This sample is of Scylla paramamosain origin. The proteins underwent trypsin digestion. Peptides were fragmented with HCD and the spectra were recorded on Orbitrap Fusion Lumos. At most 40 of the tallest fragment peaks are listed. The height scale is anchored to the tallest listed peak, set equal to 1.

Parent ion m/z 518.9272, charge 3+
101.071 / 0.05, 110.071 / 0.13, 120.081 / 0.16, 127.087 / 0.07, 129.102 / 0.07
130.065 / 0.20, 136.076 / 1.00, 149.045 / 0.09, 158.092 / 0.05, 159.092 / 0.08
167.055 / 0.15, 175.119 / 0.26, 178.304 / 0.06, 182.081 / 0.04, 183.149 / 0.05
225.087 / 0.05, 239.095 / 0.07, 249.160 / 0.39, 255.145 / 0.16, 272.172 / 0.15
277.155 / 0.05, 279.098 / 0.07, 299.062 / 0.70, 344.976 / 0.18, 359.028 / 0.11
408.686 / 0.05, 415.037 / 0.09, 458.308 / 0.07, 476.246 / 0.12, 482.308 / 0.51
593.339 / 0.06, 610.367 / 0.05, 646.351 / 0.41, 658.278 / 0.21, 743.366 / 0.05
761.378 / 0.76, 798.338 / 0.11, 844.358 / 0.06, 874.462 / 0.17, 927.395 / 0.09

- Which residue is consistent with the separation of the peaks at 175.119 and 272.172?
  The gap is 97.053, which matches proline (P), residue mass 97.053.

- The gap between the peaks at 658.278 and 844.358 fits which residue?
  gap=186.080; residue=tryptophan (W); residue mass=186.079

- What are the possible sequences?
  VGDRDDWTQPLPR [confident, 99%]

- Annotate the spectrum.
  - 175.119: y1+
- 272.172: y2+
- 482.308: y4+
- 610.367: y5+
- 658.278: b6+
- 844.358: b7+
- 158.092: y1-NH3+
- 255.145: y2-NH3+
- 593.339: y5-NH3+
- 927.395: b8-H2O+
- 129.102: a2+
- 101.071: imm(Q)
- 159.092: imm(W)
Likely interfering peptide: YLDGLTAER [z=2] - b2+ 277.155, y4+ 476.246, y6+ 646.351, y7+ 761.378, y8+ 874.462